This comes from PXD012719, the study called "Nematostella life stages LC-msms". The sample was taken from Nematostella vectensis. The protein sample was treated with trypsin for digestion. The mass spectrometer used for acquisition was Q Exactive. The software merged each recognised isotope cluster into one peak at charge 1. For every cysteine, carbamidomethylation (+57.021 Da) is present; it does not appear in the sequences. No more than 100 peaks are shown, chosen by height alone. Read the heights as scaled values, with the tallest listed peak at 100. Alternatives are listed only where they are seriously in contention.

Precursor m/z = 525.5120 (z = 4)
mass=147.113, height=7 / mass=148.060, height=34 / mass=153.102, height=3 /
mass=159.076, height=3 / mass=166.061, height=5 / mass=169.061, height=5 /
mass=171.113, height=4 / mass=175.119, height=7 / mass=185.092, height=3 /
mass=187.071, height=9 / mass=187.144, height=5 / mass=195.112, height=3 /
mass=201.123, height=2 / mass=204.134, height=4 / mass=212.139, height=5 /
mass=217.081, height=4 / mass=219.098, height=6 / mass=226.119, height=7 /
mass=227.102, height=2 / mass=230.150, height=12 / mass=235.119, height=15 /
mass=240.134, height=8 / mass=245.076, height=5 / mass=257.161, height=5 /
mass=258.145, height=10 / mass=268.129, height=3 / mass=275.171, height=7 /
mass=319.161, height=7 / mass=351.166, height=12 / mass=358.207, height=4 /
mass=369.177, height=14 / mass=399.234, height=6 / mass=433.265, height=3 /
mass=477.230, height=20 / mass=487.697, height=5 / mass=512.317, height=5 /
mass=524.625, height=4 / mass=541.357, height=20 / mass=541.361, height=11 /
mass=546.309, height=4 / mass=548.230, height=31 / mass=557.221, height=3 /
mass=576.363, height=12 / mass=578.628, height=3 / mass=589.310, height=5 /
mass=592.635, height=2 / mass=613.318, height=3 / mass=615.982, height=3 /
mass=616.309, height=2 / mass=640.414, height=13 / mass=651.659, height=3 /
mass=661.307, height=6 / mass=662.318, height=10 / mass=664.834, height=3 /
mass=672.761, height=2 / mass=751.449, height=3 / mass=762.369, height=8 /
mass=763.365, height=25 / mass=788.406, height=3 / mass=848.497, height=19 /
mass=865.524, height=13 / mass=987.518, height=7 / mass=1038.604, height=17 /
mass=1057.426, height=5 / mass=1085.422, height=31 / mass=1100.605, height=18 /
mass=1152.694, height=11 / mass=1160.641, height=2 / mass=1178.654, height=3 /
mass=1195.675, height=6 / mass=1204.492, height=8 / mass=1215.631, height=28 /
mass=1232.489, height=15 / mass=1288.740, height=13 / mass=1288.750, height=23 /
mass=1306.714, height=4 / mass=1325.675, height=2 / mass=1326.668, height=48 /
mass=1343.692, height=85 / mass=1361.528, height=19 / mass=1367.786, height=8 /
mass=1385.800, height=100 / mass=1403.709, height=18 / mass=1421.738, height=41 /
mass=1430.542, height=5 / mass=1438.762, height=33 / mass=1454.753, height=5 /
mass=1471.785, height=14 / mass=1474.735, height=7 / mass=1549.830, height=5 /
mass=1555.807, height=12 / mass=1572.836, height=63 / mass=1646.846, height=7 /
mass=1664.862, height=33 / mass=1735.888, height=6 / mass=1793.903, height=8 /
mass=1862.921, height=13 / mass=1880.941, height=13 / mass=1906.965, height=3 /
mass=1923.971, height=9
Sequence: RLELKPQPESQDKDESAE [almost certain, 99%]
PTMs: none | Molecular formula: C87H143N25O35 | Theoretical neutral mass: 2098.0178 Da | Mass error: +0.5 ppm | Cleavages seen: 13 of 17 | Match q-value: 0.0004 | Observed mass: 2098.019 Da
Matched peaks:
mz,ion
148.06,y1
219.10,y2
399.23,b3
433.27,b7++
512.32,b4
546.31,b9++
557.22,internal PESQD
640.41,b5
848.50,b7-NH3
865.52,b7
1160.64,b10-H2O
1178.65,b10
1306.71,b11
1421.74,b12
1549.83,b13
1646.85,b14-H2O
1664.86,b14
1793.90,b15
1862.92,b16-H2O
1880.94,b16